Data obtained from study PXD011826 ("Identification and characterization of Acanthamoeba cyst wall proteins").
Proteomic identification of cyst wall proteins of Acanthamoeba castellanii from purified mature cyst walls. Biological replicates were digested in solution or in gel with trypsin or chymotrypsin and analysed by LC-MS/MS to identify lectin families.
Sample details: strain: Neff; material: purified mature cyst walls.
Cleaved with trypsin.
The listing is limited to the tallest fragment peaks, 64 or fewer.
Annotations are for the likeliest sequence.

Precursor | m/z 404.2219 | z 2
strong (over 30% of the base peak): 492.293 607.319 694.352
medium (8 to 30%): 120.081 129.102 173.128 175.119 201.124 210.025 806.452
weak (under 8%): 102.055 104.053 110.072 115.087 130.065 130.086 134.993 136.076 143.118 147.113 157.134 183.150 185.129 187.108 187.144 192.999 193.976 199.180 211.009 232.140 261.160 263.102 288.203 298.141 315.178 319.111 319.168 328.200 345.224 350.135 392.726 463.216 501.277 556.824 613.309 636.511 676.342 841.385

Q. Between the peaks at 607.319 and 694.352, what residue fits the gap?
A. The residue matching the gap of 87.033 is serine (S), residue mass 87.032.

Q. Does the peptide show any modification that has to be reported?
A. No modifications to list.

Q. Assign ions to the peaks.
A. 175.119 y1 | 232.140 y2 | 345.224 y3 | 492.293 y4 | 607.319 y5 | 694.352 y6 | 201.124 b2 | 463.216 b4 | 328.200 y3-NH3 | 676.342 y6-H2O | 298.141 b3-H2O | 173.128 a2 | 261.160 int FL | 263.102 int DF | 350.135 int SDF | 120.081 immonium F

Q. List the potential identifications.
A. {"ISDFLGR": "almost certain, 99%"}

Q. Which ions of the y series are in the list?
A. y1, y2, y3, y4, y5 and y6.